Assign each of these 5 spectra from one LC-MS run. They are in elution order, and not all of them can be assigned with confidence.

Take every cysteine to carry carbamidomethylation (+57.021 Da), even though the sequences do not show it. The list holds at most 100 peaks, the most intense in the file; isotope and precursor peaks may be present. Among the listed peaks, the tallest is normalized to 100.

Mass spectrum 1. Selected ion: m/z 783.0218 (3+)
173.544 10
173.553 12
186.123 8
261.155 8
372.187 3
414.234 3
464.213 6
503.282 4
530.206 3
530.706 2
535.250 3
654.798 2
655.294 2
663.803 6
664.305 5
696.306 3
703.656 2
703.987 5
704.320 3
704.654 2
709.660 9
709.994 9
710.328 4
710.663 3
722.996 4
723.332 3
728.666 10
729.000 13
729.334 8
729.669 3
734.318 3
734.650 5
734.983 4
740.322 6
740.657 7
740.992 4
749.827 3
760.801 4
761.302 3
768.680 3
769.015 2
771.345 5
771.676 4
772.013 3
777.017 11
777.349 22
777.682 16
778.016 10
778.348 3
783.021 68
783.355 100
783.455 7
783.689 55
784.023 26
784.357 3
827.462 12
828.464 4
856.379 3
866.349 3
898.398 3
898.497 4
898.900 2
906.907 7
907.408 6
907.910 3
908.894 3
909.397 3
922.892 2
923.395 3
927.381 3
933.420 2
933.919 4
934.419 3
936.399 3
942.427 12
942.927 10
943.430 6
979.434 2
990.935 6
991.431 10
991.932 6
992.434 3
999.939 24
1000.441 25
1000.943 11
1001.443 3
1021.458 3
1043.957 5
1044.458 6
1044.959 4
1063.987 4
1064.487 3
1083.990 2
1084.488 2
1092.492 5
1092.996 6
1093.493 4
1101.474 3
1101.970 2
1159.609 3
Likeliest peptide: YGKDATNVGDEGGFAPNILENK, carrying a calcium ion in place of two protons (+37.947 Da) at an undetermined site
Certainty: 0.90
Species: Mus musculus
Precursor neutral mass: 2346.044 Da
Assigned peaks: prec+++ M+1 at 783.36, prec+++ at 783.02, prec+++ M+2 at 783.69, prec+++ M+3 at 784.02, y(19)++ M+1 at 1000.44, y(19)++ at 999.94, prec-NH3+++ at 777.35, prec-NH3+++ M+1 at 777.68, y(21)+++ M+1 at 729.00, y(7) at 827.46, y(18)++ at 942.43, prec-H2O+++ at 777.02, y(19)++ M+2 at 1000.94, y(18)++ M+1 at 942.93, y(21)+++ at 728.67, y(19)-NH3++ at 991.43, prec-NH3+++ M+2 at 778.02, y(20)+++ at 709.66, y(20)+++ M+1 at 709.99, y(21)+++ M+2 at 729.33, internal GK at 186.12, y(2) at 261.16, y(17)++ at 906.91, y(19)-H2O++ at 990.94, y(12)++ at 663.80, y(21)++ M+1 at 1093.00, b(20)++ M+1 at 1044.46, y(19)-NH3++ M+1 at 991.93, y(17)++ M+1 at 907.41, b(4) at 464.21, y(18)++ M+2 at 943.43, b(20)++ at 1043.96, y(21)++ at 1092.49, y(12)++ M+1 at 664.31, y(7) M+1 at 828.46, y(20)+++ M+2 at 710.33, b(15)++ at 760.80, y(8) at 898.50, y(4) at 503.28, y(18)-NH3++ at 933.92, y(20)++ at 1063.99, y(21)++ M+2 at 1093.49, b(20)++ M+2 at 1044.96, y(20)+++ M+3 at 710.66, y(21)+++ M+3 at 729.67, b(10) at 1021.46, y(11) at 1159.61, y(20)++ M+1 at 1064.49, b(15)++ M+1 at 761.30, y(19)++ M+3 at 1001.44, prec-NH3+++ M+3 at 778.35, y(17)-NH3++ at 898.40, y(7)++ at 414.23, y(17)++ M+2 at 907.91, b(17)++ at 866.35, y(18)-NH3++ M+1 at 934.42, y(19)-NH3++ M+2 at 992.43, y(3)-H2O at 372.19, y(16)++ at 856.38, b(18)++ M+1 at 923.40, b(5) at 535.25, y(14)++ at 749.83, y(12)-H2O++ at 654.80, y(21)-NH3++ M+1 at 1084.49, y(21)-NH3++ at 1083.99, y(18)-H2O++ at 933.42, y(12)-H2O++ M+1 at 655.29, y(17)-NH3++ M+1 at 898.90, b(19)++ at 979.43, b(18)++ at 922.89

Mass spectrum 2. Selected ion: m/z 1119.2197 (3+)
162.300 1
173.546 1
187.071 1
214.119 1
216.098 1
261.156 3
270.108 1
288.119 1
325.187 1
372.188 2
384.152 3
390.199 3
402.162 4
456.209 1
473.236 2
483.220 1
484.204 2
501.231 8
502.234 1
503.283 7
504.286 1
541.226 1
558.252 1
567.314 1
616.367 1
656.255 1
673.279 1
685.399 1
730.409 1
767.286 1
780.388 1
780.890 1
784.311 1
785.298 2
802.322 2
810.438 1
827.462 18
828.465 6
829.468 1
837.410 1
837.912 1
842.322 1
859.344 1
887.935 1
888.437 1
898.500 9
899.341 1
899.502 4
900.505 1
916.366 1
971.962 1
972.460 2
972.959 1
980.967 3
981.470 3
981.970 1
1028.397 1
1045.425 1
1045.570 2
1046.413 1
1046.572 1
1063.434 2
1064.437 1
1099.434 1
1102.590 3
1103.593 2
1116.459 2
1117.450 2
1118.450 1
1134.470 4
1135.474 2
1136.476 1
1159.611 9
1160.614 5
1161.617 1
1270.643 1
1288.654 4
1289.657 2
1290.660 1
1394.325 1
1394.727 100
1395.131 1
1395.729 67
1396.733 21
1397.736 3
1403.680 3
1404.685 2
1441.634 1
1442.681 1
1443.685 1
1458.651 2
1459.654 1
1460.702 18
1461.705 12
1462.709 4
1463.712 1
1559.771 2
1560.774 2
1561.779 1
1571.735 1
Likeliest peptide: DATNVGDEGGFAPNILENNEALELLKTAIQAAG
Certainty: 0.90
Modifications: none
Cleavages seen: 13 of 32
Species: Mus musculus
Precursor neutral mass: 3354.637 Da
Cleavage: one end was not made by the enzyme
Order not shown by the fragments: D1-A2, P13-I15, E17-G33
Assigned peaks: b(5) at 501.23, b(12) at 1134.47, b(4) at 402.16, b(4)-H2O at 384.15, b(12)-NH3 at 1117.45, b(5)-NH3 at 484.20, a(5) at 473.24, b(11) at 1063.43, b(12) M+1 at 1135.47, b(12)-H2O at 1116.46, b(15) at 1458.65, b(8)-NH3 at 785.30, b(8) at 802.32, b(11)-NH3 at 1046.41, b(5) M+1 at 502.23, b(15) M+1 at 1459.65, b(5)-H2O at 483.22, b(2) at 187.07, b(3)-H2O at 270.11, b(11) M+1 at 1064.44, b(3) at 288.12, b(11)-H2O at 1045.43, b(12)-NH3 M+1 at 1118.45, b(7) at 673.28, b(10) at 916.37, b(8)-H2O at 784.31, b(6) at 558.25, b(9) at 859.34, b(16) at 1571.74, b(10)-NH3 at 899.34, b(6)-NH3 at 541.23, b(9)-NH3 at 842.32, b(7)-NH3 at 656.26, b(15)-NH3 at 1441.63, b(12) M+2 at 1136.48

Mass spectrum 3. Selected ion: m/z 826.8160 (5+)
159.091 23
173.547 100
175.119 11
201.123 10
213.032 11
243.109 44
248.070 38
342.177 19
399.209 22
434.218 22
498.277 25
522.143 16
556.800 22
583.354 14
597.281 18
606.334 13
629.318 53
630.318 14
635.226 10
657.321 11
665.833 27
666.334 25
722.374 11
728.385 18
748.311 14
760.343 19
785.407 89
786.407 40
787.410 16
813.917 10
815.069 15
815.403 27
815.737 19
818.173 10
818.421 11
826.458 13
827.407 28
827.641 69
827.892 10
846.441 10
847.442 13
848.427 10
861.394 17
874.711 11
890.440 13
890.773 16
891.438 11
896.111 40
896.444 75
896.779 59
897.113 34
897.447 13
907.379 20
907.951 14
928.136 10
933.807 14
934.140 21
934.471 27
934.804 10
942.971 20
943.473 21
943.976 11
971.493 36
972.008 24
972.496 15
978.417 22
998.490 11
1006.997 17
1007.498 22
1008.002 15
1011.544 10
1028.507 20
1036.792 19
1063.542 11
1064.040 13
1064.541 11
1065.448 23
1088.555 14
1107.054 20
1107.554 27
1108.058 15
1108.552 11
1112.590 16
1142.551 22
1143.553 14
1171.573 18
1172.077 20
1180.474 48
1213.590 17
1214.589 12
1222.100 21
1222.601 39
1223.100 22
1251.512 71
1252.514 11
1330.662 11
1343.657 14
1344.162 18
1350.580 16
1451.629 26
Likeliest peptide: ACNCLLLKVNQIGSVTESIQACKLAQSNGWGVMVSHR at M+1
Certainty: 0.80
Precursor neutral mass: 4129.044 Da (M+1 peak)
Assigned peaks: y(7) at 785.41, y(5) at 629.32, y(7) M+1 at 786.41, b(22)-NH3++ M+1 at 1222.60, y(8) at 971.49, y(4) at 498.28, Imm-W at 159.09, y(3) at 399.21, y(10) at 1142.55, b(22)-NH3++ M+2 at 1223.10, b(22)-NH3++ at 1222.10, y(9) at 1028.51, internal VNQ at 342.18, y(6) at 728.39, y(7) M+2 at 787.41, y(8) M+1 at 972.50, y(5) M+1 at 630.32, y(10) M+1 at 1143.55, y(1) at 175.12

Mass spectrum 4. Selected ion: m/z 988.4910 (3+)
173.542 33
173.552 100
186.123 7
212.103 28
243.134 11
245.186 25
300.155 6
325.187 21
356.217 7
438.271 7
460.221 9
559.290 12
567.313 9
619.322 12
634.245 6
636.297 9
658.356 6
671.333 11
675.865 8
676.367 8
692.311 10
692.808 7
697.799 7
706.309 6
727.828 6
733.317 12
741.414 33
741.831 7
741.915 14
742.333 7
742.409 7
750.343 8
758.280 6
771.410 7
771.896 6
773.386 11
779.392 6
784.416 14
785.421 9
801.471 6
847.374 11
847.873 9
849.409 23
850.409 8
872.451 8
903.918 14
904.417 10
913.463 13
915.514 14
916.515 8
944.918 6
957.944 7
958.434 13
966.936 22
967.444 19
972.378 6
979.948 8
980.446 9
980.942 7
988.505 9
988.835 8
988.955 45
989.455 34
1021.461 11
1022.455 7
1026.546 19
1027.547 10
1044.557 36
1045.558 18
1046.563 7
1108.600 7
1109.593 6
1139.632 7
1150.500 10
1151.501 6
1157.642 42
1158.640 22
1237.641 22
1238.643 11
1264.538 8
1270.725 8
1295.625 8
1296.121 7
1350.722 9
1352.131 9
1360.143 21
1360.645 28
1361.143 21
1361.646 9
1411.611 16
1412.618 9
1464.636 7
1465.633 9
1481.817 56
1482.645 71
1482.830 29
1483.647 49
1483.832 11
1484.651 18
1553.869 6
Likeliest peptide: YGKDATNVGDEGGFAPNILENNEALELL
Certainty: 0.90
Modifications: none
Cleavages seen: 12 of 27
Species: Mus musculus
Precursor neutral mass: 2962.451 Da
Cleavage: one end was not made by the enzyme
Order not shown by the fragments: Y1-T6, G9-D10, P16-N17, L19-L25
Assigned peaks: b(15) at 1482.65, b(15) M+1 at 1483.65, b(26)++ M+1 at 1360.65, y(2) at 245.19, b(8) at 849.41, internal PNI at 325.19, b(26)++ at 1360.14, b(26)++ M+2 at 1361.14, b(15) M+2 at 1484.65, b(14) at 1411.61, y(7)-NH3 at 784.42, b(18)++ at 903.92, b(7)-NH3 at 733.32, b(17)++ at 847.37, b(10) at 1021.46, b(18)++ M+1 at 904.42, b(11) at 1150.50, b(26)++ M+3 at 1361.65, internal PNILE at 567.31, b(17)++ M+1 at 847.87, b(14) M+1 at 1412.62, b(15)-NH3 at 1465.63, y(7)-NH3 M+1 at 785.42, b(6) at 636.30, b(13) at 1264.54, b(25)++ at 1295.63, b(8) M+1 at 850.41, b(7) at 750.34, b(15)++ M+1 at 742.33, internal PNIL at 438.27, b(15)-H2O at 1464.64, y(3)-H2O at 356.22, b(14)-NH3++ at 697.80, b(25)++ M+1 at 1296.12, b(15)++ at 741.83, b(11) M+1 at 1151.50, b(14)++ at 706.31

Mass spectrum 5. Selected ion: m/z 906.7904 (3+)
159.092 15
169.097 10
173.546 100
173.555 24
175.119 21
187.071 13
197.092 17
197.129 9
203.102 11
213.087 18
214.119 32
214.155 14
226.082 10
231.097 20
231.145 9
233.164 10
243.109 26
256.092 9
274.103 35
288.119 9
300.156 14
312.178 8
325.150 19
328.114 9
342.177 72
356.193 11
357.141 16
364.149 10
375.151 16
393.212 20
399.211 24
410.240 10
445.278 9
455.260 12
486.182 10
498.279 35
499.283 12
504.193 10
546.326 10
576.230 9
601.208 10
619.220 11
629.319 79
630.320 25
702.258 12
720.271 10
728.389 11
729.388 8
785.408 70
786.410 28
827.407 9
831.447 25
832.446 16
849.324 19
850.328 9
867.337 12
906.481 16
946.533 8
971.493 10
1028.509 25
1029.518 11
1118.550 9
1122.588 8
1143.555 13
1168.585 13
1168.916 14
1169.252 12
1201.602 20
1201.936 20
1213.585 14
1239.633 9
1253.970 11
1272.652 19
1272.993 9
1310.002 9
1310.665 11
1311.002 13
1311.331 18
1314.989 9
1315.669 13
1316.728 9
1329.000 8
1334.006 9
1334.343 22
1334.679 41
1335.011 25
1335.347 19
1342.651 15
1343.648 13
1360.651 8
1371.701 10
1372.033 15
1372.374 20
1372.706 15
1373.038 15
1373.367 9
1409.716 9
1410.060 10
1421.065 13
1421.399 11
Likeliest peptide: IGTLSESIKAAQDSFAAGWGVMVSHR
Certainty: 0.90
Modifications: none
Cleavages seen: 9 of 25
Species: Saccharomyces cerevisiae
Precursor neutral mass: 2717.349 Da
Cleavage: one end was not made by the enzyme
Order not shown by the fragments: I1-A17
Assigned peaks: y(5) at 629.32, y(7) at 785.41, y(4) at 498.28, y(7) M+1 at 786.41, y(9) at 1028.51, y(5) M+1 at 630.32, y(3) at 399.21, y(1) at 175.12, y(7)++ at 393.21, Imm-W at 159.09, y(4) M+1 at 499.28, y(9) M+1 at 1029.52, y(6) at 728.39, y(8) at 971.49, y(2) at 312.18, y(6) M+1 at 729.39

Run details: The biological material was derived from Mus musculus. The sample: material: macrophage protein extract; treatment: LPS stimulation overnight; dose: 500 ng/ml LPS; extract: immunoprecipitation with biotinylated monoclonal antibody. The peptides result from digestion with trypsin. Fragmentation: HCD; instrument: Orbitrap Fusion Lumos.